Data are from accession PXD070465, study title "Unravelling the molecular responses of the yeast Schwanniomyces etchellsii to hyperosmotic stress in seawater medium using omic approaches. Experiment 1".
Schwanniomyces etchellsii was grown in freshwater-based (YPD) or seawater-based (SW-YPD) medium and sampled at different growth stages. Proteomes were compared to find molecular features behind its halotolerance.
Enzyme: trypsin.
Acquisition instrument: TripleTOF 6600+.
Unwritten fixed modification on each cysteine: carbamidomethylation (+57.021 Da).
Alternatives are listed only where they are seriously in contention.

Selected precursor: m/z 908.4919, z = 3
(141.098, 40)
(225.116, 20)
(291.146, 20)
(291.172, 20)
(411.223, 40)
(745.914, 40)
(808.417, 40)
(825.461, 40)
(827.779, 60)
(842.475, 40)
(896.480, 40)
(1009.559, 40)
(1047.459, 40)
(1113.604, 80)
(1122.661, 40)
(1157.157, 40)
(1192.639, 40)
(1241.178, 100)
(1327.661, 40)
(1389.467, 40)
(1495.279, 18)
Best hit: (ac)-SLPASFDLTAEDAKLLLAANVHLGSK (confidence 0.90)
Modified residues: acetylation on the N-terminus
Monoisotopic mass: 2722.4541 Da
Error: -0.1 ppm
Explained intensity: 62%
Bonds covered: 9 of 25
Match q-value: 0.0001
Peak annotations: 291.172 (y3); 411.223 (b4); 808.417 (y8-NH3); 825.461 (y8); 827.779 (y24³⁺); 896.480 (y9); 1009.559 (y10); 1113.604 (y21²⁺); 1122.661 (y11); 1192.639 (y23²⁺); 1241.178 (y24²⁺)